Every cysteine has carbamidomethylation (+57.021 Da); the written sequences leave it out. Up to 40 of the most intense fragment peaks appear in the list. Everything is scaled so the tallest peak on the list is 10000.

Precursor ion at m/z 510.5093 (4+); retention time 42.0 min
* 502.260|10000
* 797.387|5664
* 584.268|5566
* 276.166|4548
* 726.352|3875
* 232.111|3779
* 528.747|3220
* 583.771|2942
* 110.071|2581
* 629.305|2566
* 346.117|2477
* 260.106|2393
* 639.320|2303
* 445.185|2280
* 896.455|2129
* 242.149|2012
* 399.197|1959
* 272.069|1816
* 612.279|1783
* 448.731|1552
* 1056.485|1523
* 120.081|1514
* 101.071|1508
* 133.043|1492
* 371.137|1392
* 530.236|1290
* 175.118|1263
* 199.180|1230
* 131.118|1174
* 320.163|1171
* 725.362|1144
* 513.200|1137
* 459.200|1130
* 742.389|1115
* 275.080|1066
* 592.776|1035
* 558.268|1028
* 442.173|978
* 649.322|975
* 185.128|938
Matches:
1. VCNALALLQCVASHPETR (prob. 99%)
PTMs: only the fixed ones
Formula: C85H143N27O27S2
Calculated mass: 2038.0088 Da
Bond coverage: 14 of 17
From protein: CCR4-NOT transcription complex subunit 9 (CNOT9, Q92600)
Position in protein: 90-107
Species: Homo sapiens
Residues whose order the peaks leave open: V1-C2, N3-A4, P15-E16
Ion assignments: 101.071 [imm(Q)], 110.071 [imm(H)], 133.043 [imm(C(cam))], 175.118 [y1], 185.128 [internal-AL], 232.111 [a2], 242.149 [internal-LQ], 260.106 [b2], 275.080 [internal-CN], 276.166 [y2], 320.163 [y5++], 346.117 [internal-CNA], 399.197 [y7++], 445.185 [b4], 448.731 [y8++], 459.200 [internal-CNAL], 502.260 [y4], 528.747 [y9++], 558.268 [b5], 583.771 [y10-H2O++], 584.268 [y10-NH3++], 592.776 [y10++], 612.279 [b6-NH3], 629.305 [b6], 639.320 [y5], 649.322 [y11++], 725.362 [b7-NH3], 726.352 [y6], 742.389 [b7], 797.387 [y7], 896.455 [y8], 1056.485 [y9]

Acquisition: The biological material was derived from Homo sapiens. Sample conditions: run type: fraction series; strain: MHCC97H; material: cells; health: hepatocellular carcinoma; method: Q Exactive, data-dependent LC-MS/MS. Fragmentation technique: HCD.